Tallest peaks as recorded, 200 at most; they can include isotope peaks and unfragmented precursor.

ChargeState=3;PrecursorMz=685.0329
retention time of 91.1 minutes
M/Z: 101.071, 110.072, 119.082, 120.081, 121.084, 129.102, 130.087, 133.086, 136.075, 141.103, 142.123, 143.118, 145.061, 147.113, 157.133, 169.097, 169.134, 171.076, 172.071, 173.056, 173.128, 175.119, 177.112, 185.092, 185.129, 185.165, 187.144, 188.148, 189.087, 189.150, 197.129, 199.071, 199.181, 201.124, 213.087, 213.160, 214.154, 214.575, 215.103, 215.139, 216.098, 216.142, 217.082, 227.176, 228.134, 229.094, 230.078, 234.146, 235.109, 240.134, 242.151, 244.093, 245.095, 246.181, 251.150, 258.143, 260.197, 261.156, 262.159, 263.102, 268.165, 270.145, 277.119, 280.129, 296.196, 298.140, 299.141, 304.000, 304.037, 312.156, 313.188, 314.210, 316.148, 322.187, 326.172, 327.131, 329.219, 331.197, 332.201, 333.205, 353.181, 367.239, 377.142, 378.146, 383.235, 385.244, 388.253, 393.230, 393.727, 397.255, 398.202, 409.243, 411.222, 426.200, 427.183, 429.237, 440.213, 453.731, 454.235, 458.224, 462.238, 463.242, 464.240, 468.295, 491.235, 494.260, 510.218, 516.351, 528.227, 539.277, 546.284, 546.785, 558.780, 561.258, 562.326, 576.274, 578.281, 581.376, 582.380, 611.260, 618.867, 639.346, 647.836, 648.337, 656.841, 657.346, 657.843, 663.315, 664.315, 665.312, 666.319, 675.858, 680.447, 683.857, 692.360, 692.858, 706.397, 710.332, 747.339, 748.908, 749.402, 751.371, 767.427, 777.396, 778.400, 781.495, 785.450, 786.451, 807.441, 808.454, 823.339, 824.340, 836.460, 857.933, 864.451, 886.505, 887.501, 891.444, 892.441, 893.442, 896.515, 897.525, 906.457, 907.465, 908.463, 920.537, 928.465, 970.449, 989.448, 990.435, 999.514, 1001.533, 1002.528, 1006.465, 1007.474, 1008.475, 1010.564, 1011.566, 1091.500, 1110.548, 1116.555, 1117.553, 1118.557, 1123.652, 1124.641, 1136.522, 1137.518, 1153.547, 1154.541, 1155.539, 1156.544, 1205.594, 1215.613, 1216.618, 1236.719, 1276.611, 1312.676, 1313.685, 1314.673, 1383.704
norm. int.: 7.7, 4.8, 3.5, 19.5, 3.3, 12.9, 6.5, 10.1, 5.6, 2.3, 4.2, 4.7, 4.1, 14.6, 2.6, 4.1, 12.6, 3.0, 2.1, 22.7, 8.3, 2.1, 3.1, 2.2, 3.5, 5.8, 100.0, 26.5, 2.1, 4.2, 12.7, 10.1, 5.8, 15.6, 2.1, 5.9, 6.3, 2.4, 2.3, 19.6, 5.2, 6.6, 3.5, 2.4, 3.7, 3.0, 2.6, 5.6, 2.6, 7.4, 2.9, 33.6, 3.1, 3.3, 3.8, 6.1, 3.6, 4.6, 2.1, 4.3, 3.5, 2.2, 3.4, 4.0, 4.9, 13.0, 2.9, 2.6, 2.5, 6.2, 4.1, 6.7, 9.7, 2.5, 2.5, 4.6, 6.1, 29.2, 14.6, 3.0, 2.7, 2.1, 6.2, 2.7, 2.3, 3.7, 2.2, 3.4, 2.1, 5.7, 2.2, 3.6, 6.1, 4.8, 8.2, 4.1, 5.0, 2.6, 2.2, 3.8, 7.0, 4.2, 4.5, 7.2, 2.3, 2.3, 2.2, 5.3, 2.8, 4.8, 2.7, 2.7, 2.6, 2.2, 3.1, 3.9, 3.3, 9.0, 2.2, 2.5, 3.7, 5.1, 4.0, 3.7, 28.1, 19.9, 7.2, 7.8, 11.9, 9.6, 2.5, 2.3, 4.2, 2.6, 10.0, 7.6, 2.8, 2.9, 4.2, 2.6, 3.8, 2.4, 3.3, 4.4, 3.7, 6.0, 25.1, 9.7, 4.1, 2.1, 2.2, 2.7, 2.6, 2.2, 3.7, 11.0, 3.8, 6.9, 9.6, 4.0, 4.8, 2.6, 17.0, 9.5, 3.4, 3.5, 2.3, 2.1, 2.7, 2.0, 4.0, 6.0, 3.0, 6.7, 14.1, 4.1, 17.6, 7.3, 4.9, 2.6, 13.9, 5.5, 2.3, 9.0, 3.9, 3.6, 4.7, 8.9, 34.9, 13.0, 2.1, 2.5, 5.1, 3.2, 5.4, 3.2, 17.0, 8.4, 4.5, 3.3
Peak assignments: 129.102 [y1-H2O+], 130.087 [y1-NH3+], 145.061 [a2+], 147.113 [y1+], 173.056 [b2+], 216.098 [a3+], 242.151 [int(GAL)], 244.093 [b3+], 245.095 [b3+ 13C], 260.197 [y2+], 268.165 [int(APV)], 296.196 [int(LTV-H2O)], 312.156 [int(PVD)], 314.210 [int(LTV)], 385.244 [int(ALTV)], 388.253 [y4+], 393.230 [y8++], 398.202 [int(PGDK)], 427.183 [int(PVDD)], 440.213 [b5-H2O+], 458.224 [b5+], 516.351 [y5+], 528.227 [int(PVDDT)], 539.277 [b6-H2O+], 558.780 [y11++], 647.836 [y13-H2O++], 648.337 [y13-H2O++ 13C], 656.841 [y13++], 657.346 [y13++ 13C], 657.843 [y13++ 13C2], 692.360 [y14++], 692.858 [y14++ 13C], 748.908 [y15++], 785.450 [y8+], 786.451 [y8+ 13C], 886.505 [y9+], 887.501 [y9+ 13C], 1001.533 [y10+], 1116.555 [y11+], 1117.553 [y11+ 13C], 1118.557 [y11+ 13C2], 1215.613 [y12+], 1216.618 [y12+ 13C], 1312.676 [y13+], 1313.685 [y13+ 13C], 1383.704 [y14+]
Top candidate: DGALTVIAPVDDTPGDKAGLK 99%
Modified residues: none
Chemical formula: C89H149N23O32
Explained intensity: 28%
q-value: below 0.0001
Precursor neutral mass: 2052.077 Da
Residues whose order the peaks leave open: D1-G2, L4-T5, P14-D16, A18-G19

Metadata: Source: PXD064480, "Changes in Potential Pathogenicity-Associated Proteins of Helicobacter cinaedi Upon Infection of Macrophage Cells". The sample originates from Helicobacter cinaedi CCUG 18818 = ATCC BAA-847. Conditions of this sample: strain: ATCC BAA-847. Enzyme used for proteolysis: trypsin. The measurements were made on Q Exactive HF.